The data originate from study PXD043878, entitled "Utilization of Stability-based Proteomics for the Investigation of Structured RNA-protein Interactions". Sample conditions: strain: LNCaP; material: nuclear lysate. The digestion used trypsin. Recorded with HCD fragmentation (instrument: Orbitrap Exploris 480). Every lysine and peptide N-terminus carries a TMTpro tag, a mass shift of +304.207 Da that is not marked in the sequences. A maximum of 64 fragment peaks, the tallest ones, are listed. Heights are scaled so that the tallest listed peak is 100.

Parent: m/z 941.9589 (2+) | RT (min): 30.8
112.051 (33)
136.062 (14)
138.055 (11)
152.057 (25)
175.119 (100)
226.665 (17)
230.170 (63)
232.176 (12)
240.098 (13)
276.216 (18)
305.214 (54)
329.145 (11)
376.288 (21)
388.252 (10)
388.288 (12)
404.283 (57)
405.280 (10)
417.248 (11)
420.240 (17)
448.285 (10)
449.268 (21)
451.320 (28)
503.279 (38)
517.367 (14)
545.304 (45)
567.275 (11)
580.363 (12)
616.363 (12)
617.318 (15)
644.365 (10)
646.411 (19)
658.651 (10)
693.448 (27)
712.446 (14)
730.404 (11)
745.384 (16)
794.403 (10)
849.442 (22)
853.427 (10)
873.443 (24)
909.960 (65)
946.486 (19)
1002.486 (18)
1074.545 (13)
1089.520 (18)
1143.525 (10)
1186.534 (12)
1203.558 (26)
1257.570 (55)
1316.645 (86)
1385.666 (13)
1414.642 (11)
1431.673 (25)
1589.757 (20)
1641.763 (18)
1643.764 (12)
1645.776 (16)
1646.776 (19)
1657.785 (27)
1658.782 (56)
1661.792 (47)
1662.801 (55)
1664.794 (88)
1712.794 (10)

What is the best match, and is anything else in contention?
M(ox)DLNSEQAEQLER
ID confidence: confident

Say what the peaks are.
{"y1": 175.12, "whole tag": 305.21, "internal EQA": 329.15, "y3": 417.25, "b2-CH4SO": 503.28, "y4": 545.30, "b2": 567.28, "b3-CH4SO": 616.36, "b4-CH4SO": 730.40, "y6": 745.38, "b4": 794.40, "y7": 873.44, "precursor-CH4SO++": 909.96, "b6-CH4SO": 946.49, "y8": 1002.49, "b7-CH4SO": 1074.55, "y9": 1089.52, "y10-NH3": 1186.53, "y10": 1203.56, "y11": 1316.65, "y12-NH3": 1414.64, "y12": 1431.67}